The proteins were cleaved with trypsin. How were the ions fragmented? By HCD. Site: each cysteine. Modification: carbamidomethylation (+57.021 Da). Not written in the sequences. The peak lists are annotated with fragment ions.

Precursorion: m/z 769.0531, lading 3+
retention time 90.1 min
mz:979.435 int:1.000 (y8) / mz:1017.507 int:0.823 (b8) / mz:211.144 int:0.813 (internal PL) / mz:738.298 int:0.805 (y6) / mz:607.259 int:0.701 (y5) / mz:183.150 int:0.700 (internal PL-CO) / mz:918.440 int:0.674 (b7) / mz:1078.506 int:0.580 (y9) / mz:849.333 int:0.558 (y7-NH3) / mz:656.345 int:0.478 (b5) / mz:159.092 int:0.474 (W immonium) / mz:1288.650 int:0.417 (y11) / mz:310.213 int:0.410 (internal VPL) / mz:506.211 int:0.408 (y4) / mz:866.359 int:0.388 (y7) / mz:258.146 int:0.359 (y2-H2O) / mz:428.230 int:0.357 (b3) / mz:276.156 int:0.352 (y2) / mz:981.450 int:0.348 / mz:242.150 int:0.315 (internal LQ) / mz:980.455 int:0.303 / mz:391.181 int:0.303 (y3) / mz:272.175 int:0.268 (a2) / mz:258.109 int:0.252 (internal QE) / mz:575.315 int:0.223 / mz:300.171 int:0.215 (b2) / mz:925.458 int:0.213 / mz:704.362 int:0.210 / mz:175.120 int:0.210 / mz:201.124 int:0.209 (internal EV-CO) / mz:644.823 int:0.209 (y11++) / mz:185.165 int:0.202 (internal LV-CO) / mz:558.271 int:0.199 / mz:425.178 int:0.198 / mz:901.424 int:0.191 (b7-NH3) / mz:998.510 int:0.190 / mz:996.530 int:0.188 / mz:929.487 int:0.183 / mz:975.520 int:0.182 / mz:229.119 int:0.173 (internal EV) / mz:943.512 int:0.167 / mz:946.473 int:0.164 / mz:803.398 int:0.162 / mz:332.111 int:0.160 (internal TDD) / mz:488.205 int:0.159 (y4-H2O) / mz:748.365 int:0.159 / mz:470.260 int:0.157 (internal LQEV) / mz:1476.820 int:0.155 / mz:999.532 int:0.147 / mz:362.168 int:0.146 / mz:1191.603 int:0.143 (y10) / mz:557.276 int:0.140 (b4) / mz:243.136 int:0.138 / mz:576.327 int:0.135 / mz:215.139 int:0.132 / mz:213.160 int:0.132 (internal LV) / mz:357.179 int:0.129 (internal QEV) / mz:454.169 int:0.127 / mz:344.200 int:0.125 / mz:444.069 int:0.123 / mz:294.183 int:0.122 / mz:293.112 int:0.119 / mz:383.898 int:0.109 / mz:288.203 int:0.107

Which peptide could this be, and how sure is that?
WLQEVFDVPLVIQMTDDEK
Match probability: 99%

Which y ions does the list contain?
y2, y3, y4, y5, y6, y7, y8, y9, y10 and y11.

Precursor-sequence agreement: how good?
Error in ppm: +1.2 (calculated m/z 769.0522).